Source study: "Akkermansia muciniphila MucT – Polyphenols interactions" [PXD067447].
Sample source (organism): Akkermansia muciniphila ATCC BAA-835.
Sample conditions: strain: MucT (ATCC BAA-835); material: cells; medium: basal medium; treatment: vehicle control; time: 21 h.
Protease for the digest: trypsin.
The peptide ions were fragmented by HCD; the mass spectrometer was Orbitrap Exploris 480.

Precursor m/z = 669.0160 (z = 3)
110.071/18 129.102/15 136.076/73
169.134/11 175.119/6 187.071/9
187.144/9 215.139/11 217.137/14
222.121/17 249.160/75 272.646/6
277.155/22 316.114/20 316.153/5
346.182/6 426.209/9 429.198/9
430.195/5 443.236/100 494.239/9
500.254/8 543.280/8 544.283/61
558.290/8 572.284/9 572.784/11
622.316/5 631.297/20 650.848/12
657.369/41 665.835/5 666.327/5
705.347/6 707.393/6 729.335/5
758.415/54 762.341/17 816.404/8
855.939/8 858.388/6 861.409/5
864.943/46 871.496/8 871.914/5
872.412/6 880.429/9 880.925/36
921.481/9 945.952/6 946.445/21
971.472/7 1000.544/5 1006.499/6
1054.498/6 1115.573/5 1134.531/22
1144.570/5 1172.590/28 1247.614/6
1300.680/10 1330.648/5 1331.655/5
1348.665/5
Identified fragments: {"y1": 175.119, "y3": 346.182, "y4": 443.236, "y4++": 222.121, "y5": 544.283, "y5++": 272.646, "y6": 657.369, "y7": 758.415, "y8": 871.496, "y9": 1000.544, "y10": 1115.573, "y10++": 558.290, "y11": 1172.590, "y12": 1300.680, "y12++": 650.848, "y13++": 707.393, "y16++": 864.943, "y17++": 921.481, "b2": 277.155, "b6": 705.347, "b10": 1134.531, "b11": 1247.614, "b12": 1348.665, "y4-NH3": 426.209, "y16-H2O++": 855.939, "b9-H2O++": 494.239, "b12-H2O": 1330.648, "b12-H2O++": 665.835, "b12-NH3++": 666.327, "a2": 249.160, "internal GE": 187.071, "internal IT-CO": 187.144, "internal IT": 215.139, "internal GEE": 316.114, "internal LGEE": 429.198, "internal KGDE": 430.195, "imm(Y)": 136.076, "b12-H2O isotope": 1331.655}
Potential peptides: {"YLGEEIKGDEITLTPGNR": "near certain"}
Molecular formula: C87H141N23O31; Mass error: +4.9 ppm; Share of listed intensity explained: 73%; Protein: Alpha-2-macroglobulin domain protein (Amuc_1565, B2ULJ9); Residues: 520-537; Observed mass: 2004.026 Da; Residues the ladder does not order: G3-E5, G16-N17